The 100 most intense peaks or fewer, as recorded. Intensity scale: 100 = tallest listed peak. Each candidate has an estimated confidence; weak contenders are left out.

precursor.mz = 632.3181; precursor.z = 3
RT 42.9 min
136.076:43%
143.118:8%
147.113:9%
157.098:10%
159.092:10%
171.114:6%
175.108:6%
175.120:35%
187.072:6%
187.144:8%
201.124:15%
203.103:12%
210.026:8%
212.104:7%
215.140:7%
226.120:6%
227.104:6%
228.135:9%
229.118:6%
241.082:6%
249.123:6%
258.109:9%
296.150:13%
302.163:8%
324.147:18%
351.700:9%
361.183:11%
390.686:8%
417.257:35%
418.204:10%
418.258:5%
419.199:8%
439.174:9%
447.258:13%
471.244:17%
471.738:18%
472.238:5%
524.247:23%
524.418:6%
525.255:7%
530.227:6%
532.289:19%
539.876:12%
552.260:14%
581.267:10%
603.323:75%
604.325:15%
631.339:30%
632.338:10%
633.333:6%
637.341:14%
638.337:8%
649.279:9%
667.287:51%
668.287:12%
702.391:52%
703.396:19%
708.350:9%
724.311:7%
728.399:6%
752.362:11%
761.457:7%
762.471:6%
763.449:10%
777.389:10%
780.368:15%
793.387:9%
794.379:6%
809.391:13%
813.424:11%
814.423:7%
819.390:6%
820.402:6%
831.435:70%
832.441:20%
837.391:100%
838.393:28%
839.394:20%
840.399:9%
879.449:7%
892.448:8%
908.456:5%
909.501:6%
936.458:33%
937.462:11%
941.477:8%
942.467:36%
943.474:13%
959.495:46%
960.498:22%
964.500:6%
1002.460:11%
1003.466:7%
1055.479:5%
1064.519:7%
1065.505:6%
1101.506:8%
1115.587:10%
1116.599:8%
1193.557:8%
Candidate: HWDIDLGVQEVADNKR (99%)
Modifications: none | Calculated mass: 1893.9333 Da | Precursor mass error: -0.4 ppm | Bonds covered: 14 of 15 | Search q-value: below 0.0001 | Neutral mass: 1893.932 Da
Assigned peaks: 143.12 int LG-CO, 157.10 int GV, 159.09 immonium W, 171.11 int LG, 175.12 y1, 187.07 int AD, 201.12 int DI-CO, 228.14 int VQ, 229.12 int DI, 258.11 int QE, 296.15 a2, 302.16 y5++, 324.15 b2, 351.70 y6++, 390.69 b6++, 417.26 y3, 418.26 y3 13C, 419.20 b7++, 439.17 b3, 471.24 y8-H2O++, 471.74 y8-NH3++, 472.24 y8-NH3++ 13C, 524.25 b9-NH3++, 530.23 int WDID, 532.29 y4, 552.26 b4, 603.32 y5, 604.33 y5 13C, 649.28 b5-H2O, 667.29 b5, 668.29 b5 13C, 702.39 y6, 703.40 y6 13C, 780.37 b6, 809.39 a7, 813.42 y7-H2O, 814.42 y7-H2O 13C, 819.39 b7-H2O, 831.44 y7, 832.44 y7 13C, 837.39 b7, 838.39 b7 13C, 839.39 b7 13C2, 840.40 b7 13C3, 879.45 y15++, 936.46 b8, 937.46 b8 13C, 941.48 y8-H2O, 942.47 y8-NH3, 943.47 y8-NH3 13C, 959.50 y8, 960.50 y8 13C, 1064.52 b9, 1115.59 y10, 1116.60 y10 13C, 1193.56 b10

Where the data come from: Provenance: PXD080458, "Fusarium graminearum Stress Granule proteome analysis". Species: Fusarium graminearum. Recorded for this sample: extract: stress granule-enriched fraction. Cleaved with trypsin. The measurements were made on Q Exactive.